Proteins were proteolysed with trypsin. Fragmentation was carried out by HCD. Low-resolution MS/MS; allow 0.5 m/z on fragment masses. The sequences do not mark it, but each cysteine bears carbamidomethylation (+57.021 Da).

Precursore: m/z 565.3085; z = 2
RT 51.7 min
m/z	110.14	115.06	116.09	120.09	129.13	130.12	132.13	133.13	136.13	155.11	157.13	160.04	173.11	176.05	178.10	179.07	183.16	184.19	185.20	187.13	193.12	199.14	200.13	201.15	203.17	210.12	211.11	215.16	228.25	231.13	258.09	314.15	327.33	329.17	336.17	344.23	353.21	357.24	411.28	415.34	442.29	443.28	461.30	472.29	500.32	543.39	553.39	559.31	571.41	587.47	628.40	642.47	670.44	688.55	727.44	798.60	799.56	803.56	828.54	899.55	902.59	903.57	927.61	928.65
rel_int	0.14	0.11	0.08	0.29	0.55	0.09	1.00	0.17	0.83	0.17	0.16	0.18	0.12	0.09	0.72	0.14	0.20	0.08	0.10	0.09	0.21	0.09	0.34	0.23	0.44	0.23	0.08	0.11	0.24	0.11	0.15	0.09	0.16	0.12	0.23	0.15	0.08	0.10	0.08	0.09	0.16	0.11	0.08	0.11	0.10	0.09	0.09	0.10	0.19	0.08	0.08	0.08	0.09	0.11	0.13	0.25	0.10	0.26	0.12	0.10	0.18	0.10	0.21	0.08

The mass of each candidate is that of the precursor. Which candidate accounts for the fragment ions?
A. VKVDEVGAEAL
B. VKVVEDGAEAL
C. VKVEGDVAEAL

Choice A, VKVDEVGAEAL. Per candidate, the matched b and y ions number 15 for A, 11 for B and 10 for C.

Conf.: very strong
Explained peaks:
132.13 y1
185.20 y2-H2O
200.13 a2
203.17 y2
210.12 b2-H2O
228.25 b2
327.33 b3
442.29 b4
553.39 b5-H2O
559.31 y6
571.41 b5
670.44 b6
688.55 y7
727.44 b7
798.60 b8
799.56 b8 iso1
803.56 y8
902.59 y9
903.57 y9 iso1
927.61 b9
928.65 b9 iso1